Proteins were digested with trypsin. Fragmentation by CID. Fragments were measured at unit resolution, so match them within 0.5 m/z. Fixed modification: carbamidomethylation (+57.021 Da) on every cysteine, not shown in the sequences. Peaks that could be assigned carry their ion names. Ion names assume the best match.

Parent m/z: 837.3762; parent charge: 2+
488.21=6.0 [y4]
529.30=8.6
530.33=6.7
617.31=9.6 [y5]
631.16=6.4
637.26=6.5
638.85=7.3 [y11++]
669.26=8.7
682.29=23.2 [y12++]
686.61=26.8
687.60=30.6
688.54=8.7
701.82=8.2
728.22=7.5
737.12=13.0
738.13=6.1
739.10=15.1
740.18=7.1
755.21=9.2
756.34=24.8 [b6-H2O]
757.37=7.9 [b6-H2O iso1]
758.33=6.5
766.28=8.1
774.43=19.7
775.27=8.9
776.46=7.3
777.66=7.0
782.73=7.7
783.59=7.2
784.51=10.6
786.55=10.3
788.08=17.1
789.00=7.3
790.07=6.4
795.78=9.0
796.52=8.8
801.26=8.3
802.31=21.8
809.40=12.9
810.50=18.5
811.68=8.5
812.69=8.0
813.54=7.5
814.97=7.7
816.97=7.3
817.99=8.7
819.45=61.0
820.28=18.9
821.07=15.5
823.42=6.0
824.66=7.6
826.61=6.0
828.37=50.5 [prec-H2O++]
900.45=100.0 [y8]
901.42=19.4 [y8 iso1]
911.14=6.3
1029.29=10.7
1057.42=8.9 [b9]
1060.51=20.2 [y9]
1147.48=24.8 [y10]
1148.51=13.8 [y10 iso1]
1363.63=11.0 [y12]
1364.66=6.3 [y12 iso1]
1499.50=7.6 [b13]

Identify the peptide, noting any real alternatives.
FYSESCPSVEDVVR
Estimated confidence: 99%